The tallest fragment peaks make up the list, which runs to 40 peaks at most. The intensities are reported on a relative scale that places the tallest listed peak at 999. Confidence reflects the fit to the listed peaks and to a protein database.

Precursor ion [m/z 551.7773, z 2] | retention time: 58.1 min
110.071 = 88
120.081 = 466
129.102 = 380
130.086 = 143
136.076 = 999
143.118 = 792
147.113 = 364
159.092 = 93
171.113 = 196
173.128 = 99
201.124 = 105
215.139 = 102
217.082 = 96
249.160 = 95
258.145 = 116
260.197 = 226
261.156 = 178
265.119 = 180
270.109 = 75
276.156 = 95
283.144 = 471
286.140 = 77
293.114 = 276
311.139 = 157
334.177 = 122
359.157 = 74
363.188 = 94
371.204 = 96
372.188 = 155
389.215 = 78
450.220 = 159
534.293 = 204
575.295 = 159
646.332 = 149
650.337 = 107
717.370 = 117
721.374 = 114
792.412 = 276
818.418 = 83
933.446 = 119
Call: YFAASLSSEK
Confidence: 99%
Modified residues: none; Error: +5.3 ppm; Share of listed intensity explained: 53%; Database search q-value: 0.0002; Source protein: Valine--tRNA ligase (valS, Q8RHK3); Location: 26-35; Order not shown by the fragments: Y1-F2, S5-L6
Fragment ions: y1 (147.113) | y2 (276.156) | y3 (363.188) | y4 (450.220) | y6 (650.337) | y7 (721.374) | y8 (792.412) | b2 (311.139) | y1-H2O (129.102) | y1-NH3 (130.086) | y2-H2O (258.145) | a2 (283.144) | int SL-CO (173.128) | int SL (201.124) | int SE (217.082) | immonium F (120.081) | immonium Y (136.076)

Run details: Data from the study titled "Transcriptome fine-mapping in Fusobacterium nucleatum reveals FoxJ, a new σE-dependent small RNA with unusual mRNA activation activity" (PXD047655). The sample was taken from Fusobacterium nucleatum subsp. nucleatum ATCC 23726. Conditions of this sample: strain: ATCC 23726; material: cells; genome: NZ_CP028109.1. The digest was prepared with trypsin. Instrument: Orbitrap Fusion, HCD.